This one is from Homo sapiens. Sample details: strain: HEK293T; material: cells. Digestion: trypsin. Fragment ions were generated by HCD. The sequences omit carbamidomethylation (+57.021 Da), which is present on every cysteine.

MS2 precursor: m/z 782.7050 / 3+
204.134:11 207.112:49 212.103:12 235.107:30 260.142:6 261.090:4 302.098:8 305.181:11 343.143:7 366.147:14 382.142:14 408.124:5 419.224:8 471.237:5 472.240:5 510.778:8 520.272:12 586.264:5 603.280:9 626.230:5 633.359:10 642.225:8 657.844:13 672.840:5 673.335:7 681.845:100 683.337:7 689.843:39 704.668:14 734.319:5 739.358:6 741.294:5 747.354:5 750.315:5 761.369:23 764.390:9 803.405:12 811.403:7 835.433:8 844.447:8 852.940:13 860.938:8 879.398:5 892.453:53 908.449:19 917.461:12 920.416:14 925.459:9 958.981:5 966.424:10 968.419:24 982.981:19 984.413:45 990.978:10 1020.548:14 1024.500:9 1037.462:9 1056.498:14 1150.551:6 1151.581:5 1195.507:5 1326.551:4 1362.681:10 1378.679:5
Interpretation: SFM[Oxidation]MEVKDPNMKGAMLTNTGK
Confidence: 70%
Competing matches: SFMM[Oxidation]EVKDPNMKGAMLTNTGK (30%)
Same sequence; the site is what is uncertain.
Protein's organism: Homo sapiens
Assignments, assuming the first: 204.134 = y2 | 207.112 = a2 | 212.103 = PN internal | 235.107 = b2 | 260.142 = MK internal | 261.090 = ME internal | 305.181 = y3 | 343.143 = PNM internal | 382.142 = b3 | 408.124 = M[Oxidation]ME internal | 419.224 = y4 | 471.237 = PNMK internal | 472.240 = EVKD internal | 510.778 = y10++ | 520.272 = y5 | 633.359 = y6 | 642.225 = b5 | 672.840 = y13-H2O++ | 673.335 = y13-NH3++ | 681.845 = y13++ | 704.668 = y19+++ | 739.358 = y14++ | 741.294 = b6 | 761.369 = precursor-CH4SO+++ | 764.390 = y7 | 803.405 = y15++ | 835.433 = y8 | 852.940 = y16++ | 892.453 = y9 | 908.449 = y17-H2O++ | 917.461 = y17++ | 920.416 = b8-CH4SO | 982.981 = y18++ | 984.413 = b8 | 1020.548 = y10 | 1024.500 = y19-CH4SO++ | 1056.498 = y19++ | 1151.581 = y11 | 1195.507 = b10 | 1326.551 = b11 | 1362.681 = y13